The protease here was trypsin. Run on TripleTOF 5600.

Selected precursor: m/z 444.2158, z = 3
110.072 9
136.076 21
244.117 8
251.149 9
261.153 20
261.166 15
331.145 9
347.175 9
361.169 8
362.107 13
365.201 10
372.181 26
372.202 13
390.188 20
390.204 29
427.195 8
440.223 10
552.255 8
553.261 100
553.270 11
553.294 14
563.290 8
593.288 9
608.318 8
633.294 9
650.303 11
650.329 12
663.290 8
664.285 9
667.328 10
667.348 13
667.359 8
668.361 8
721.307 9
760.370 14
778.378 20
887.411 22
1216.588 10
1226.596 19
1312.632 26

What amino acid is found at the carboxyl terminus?
Lysine [K].

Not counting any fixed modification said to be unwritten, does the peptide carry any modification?
Negative.

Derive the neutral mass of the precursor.
Computed: 1329.626 Da. Method: (m/z − 1.00728) × 3.

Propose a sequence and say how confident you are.
NLHIDGQYENK
Confidence: firm
Also possible: nothing close

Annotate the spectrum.
110.072 imm H
136.076 imm Y
251.149 internal LH
261.153 y2
372.181 y3-H2O
390.204 y3
427.195 y7++
552.255 y9++
553.261 y4
633.294 b6-NH3
650.329 b6
664.285 y5-NH3
721.307 y6-NH3
760.370 b7-H2O
778.378 b7
1216.588 y10